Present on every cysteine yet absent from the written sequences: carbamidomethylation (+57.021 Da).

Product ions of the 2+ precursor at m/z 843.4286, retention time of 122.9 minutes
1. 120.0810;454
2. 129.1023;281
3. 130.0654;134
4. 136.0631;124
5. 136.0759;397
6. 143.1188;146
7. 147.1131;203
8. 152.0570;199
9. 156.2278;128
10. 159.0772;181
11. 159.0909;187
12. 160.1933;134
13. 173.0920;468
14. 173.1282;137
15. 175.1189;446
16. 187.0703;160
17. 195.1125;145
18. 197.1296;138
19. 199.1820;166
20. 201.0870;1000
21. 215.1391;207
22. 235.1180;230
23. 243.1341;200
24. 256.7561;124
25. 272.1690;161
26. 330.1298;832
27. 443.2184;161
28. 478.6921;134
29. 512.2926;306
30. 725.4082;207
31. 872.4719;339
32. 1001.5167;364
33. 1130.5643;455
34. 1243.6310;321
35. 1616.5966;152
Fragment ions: {"F immonium": 120.0810, "a2": 173.0920, "y1": 175.1189, "b2": 201.0870, "internal EL-CO": 215.1391, "internal EL": 243.1341, "b3": 330.1298, "b4": 443.2184, "y4": 512.2926, "y6": 725.4082, "y7": 872.4719, "y8": 1001.5167, "y9": 1130.5643, "y10": 1243.6310}
Matches:
1. AEELLEEFNVSHLR	confident
Share of listed intensity explained: 61% | Bond coverage: 9 of 13 | Order not fixed by the main ion series: A1-E2, N9-V10, S11-L13

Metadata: The study's record names Candida albicans and Proteus mirabilis HI4320. Digestion was done with trypsin. Instrument = Q Exactive HF.